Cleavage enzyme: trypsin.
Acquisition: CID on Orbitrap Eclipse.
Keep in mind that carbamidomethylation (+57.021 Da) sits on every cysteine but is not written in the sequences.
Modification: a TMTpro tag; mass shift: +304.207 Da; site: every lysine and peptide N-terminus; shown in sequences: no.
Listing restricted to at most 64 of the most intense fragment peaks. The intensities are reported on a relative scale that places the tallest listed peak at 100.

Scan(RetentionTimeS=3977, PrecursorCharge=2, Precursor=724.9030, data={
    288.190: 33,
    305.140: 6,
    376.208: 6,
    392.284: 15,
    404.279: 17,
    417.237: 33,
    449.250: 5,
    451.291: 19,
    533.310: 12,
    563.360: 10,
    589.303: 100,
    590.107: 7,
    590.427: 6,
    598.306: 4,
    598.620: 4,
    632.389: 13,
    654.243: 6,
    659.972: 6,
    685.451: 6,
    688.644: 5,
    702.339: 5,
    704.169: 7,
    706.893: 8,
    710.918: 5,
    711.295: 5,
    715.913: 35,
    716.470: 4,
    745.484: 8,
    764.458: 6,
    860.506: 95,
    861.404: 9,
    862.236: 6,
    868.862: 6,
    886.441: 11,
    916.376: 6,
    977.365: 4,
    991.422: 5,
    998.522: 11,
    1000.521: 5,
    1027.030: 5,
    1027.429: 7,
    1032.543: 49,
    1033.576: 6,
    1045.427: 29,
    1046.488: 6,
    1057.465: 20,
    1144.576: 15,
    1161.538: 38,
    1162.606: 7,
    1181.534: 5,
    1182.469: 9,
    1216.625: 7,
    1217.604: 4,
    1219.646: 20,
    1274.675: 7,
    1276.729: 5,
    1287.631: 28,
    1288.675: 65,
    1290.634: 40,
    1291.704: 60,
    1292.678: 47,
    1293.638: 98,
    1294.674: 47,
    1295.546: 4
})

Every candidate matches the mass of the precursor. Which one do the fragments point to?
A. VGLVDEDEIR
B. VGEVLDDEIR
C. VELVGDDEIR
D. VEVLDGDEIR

Answer: D
Matching b and y ions: 4 for A, 4 for B, 6 for C and 9 for D.

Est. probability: 0.99
Ions assigned: 589.30 is y5 | 860.51 is b5 | 1032.54 is b7 | 715.91 is parent-H2O²⁺ | 417.24 is y3 | 288.19 is y2 | 404.28 is b1 | 632.39 is b3 | 533.31 is b2 | 745.48 is b4 | 1274.68 is b9